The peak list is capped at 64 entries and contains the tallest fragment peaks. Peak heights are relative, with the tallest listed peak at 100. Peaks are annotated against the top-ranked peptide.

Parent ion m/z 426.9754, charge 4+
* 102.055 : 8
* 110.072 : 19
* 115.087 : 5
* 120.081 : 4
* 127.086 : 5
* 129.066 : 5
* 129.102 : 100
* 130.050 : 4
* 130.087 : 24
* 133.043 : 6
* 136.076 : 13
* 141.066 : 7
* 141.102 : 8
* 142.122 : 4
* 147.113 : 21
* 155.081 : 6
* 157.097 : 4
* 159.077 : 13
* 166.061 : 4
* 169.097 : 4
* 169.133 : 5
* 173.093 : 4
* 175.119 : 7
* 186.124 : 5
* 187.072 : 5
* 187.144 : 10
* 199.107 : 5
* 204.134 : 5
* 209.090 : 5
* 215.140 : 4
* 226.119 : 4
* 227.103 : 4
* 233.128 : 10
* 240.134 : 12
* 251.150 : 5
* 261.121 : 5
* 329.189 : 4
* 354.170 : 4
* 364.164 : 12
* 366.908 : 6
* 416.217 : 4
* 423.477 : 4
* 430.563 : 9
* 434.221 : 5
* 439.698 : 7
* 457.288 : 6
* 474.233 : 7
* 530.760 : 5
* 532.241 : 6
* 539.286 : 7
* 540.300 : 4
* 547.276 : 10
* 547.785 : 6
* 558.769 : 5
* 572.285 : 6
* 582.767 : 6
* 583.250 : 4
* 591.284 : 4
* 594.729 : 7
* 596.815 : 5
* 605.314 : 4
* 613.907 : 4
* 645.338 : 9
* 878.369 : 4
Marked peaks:
147.113 y1+ +K
434.221 y4+ +ATD
547.276 y9++
596.815 y10++ +V
645.338 y11++ +P
430.563 y11+++
416.217 b4+
129.102 y1-H2O+
130.087 y1-NH3+
173.093 y3-H2O++
110.072 imm. H
Sequence: NSTLPVHQRTHATDK [high, 90%]
Modified residues: none | Formula: C71H117N25O24 | Theoretical neutral mass: 1703.8703 Da | Mass error: +1.3 ppm | Matched intensity: 40% | Cleavages seen: 5 of 14 | Observed mass: 1703.872 Da | Order taken from the database: N1-L4, H7-H11, A12-D14

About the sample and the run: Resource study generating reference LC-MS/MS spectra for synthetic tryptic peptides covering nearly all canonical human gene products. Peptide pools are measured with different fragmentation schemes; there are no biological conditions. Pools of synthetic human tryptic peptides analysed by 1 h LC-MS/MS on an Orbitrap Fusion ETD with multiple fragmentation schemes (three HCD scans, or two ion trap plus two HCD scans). Sample details: run type: standard. The method of fragmentation was HCD. The peptides are synthetic standards.